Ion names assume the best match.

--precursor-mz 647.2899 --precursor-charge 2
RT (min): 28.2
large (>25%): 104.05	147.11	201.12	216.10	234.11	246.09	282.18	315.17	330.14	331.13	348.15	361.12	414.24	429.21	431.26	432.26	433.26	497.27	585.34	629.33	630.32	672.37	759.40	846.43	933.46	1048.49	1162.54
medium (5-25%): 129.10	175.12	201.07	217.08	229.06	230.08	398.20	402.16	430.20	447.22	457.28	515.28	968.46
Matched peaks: 147.11 [y1], 457.28 [y5], 585.34 [y7], 672.37 [y8], 759.40 [y9], 846.43 [y10], 933.46 [y11], 1048.49 [y12], 1162.54 [y13], 246.09 [b2], 361.12 [b3], 129.10 [y1-H2O], 229.06 [b2-NH3], 216.10 [internal-SGA], 230.08 [internal-ND], 104.05 [imm. M]
Putative IDs:
1. MNDSSSSGAGGPVK, almost certain, 99%
Molecular formula: C50H84N16O22S; Theoretical neutral mass: 1292.5667 Da; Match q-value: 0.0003; Source protein: small monomeric GTPase (RAB8B, A0A8V0ZXW3); Protein's organism: Gallus gallus; Neutral mass: 1292.565 Da

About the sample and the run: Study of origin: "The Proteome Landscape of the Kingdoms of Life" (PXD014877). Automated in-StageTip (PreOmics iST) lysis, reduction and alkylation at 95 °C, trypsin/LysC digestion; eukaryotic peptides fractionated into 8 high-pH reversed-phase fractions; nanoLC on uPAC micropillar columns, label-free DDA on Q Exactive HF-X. The sample: organism: Gallus gallus; fraction: high-pH fraction 7. The protease used was trypsin. Spectra were acquired by HCD fragmentation.